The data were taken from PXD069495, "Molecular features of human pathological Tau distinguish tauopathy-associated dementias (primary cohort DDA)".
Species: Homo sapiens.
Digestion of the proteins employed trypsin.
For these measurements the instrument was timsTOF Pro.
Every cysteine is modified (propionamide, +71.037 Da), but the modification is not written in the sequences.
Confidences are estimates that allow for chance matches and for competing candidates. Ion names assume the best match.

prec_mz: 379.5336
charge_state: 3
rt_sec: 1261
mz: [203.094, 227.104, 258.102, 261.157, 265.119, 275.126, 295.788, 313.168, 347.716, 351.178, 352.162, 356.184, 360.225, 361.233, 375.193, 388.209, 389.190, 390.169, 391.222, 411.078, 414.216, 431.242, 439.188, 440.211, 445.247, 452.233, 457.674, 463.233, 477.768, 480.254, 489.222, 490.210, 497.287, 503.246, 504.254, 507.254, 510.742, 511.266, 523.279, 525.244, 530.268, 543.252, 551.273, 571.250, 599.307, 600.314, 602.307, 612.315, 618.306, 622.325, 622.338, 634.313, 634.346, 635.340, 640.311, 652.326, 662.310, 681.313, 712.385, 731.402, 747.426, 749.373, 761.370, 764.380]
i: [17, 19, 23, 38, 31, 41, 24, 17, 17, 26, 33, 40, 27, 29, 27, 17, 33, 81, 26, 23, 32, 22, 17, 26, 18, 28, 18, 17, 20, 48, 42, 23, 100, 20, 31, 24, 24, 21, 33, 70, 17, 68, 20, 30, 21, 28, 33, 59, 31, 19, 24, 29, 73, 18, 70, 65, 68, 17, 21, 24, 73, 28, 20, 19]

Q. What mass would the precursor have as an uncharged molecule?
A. A neutral mass of 1135.579 Da follows from (m/z − 1.00728) × 3.

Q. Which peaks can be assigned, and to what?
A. 261.157 is y2+; 360.225 is y3+; 497.287 is y4+; 634.346 is y5+; 747.426 is y6+; 227.104 is b2+; 390.169 is b3+; 503.246 is b4+; 640.311 is b5+; 389.190 is b6++; 480.254 is y4-NH3+; 511.266 is y8-H2O++; 612.315 is a5+; 351.178 is int(HVN); 388.209 is int(LHH); 414.216 is int(YLH); 551.273 is int(YLHH)

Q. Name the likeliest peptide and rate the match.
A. PEYLHHVNK - 99%

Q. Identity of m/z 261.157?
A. The ion y2+ gives the peak at m/z 261.157; it corresponds to the last 2 residues (NK), charge 1+.

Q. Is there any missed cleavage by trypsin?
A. There are none.